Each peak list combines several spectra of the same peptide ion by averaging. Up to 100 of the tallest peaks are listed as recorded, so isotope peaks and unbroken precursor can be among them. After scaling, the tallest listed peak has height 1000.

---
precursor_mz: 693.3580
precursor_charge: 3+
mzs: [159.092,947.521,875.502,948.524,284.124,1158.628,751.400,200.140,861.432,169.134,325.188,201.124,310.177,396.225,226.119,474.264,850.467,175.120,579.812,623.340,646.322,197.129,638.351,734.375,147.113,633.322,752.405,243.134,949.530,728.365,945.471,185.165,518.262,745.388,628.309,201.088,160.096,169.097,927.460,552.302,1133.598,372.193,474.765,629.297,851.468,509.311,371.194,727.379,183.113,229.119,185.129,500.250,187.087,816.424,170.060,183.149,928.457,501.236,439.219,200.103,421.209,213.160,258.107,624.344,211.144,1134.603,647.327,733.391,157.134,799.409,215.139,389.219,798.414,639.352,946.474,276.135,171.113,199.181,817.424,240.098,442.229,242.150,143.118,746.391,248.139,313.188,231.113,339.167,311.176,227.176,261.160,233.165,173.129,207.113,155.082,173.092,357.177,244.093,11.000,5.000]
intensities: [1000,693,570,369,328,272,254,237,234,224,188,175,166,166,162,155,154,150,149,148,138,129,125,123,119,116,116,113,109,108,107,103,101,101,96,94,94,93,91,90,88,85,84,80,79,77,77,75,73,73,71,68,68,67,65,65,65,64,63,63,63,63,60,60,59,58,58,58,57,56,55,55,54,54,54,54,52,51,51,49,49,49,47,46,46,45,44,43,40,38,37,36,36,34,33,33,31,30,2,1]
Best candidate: QFLEQVAEWPVQALEYK
Estimated probability: 99%
Elemental formula: C98H144N22O28
Monoisotopic mass: 2077.0520 Da
Intensity explained: 70%
Cleavages seen: 15 of 16
Source protein: Glutarate 2-hydroxylase (glaH, P76621)
Residues: 44-60
Species: Escherichia coli
Peak annotations: int VA-CO at 143.118 | y1 at 147.113 | int AL-CO at 157.134 | imm(W) at 159.092 | imm(W) iso1 at 160.096 | int PV-CO at 169.134 | int VA at 171.113 | int AE-CO at 173.092 | int AL at 185.129 | int PV at 197.129 | int QA at 200.103 | int AE at 201.088 | int LE-CO at 215.139 | int FL-CO at 233.165 | int EQ-H2O at 240.098 | int LE at 243.134 | a2 at 248.139 | int EQ at 258.107 | int FL at 261.160 | b2 at 276.135 | y2 at 310.177 | y2 iso1 at 311.176 | int QAL at 313.188 | int PVQ at 325.188 | int EQV-H2O at 339.167 | int EQV at 357.177 | int LEQ at 371.194 | b3-NH3 at 372.193 | b3 at 389.219 | int PVQA at 396.225 | y3-H2O at 421.209 | y3 at 439.219 | int QALE at 442.229 | y8++ at 474.264 | y8++ iso1 at 474.765 | b4-H2O at 500.250 | b4-NH3 at 501.236 | int PVQAL at 509.311 | b4 at 518.262 | y4 at 552.302 | y5 at 623.340 | y5 iso1 at 624.344 | b5-H2O at 628.309 | b5-NH3 at 629.297 | int PVQALE at 638.351 | int PVQALE iso1 at 639.352 | b5 at 646.322 | b5 iso1 at 647.327 | b6-H2O at 727.379 | b6-NH3 at 728.365 | y6-H2O at 733.391 | y6-NH3 at 734.375 | b6 at 745.388 | b6 iso1 at 746.391 | y6 at 751.400 | y6 iso1 at 752.405 | b7-H2O at 798.414 | b7-H2O iso1 at 799.409 | b7 at 816.424 | b7 iso1 at 817.424 | y7 at 850.467 | y7 iso1 at 851.468 | b8-H2O at 927.460 | b8-H2O iso1 at 928.457 | b8 at 945.471 | b8 iso1 at 946.474 | y8 at 947.521 | y8 iso1 at 948.524 | y8 iso2 at 949.530 | y9 at 1133.598 | y9 iso1 at 1134.603

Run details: Organism(s): Escherichia coli. These are HCD spectra.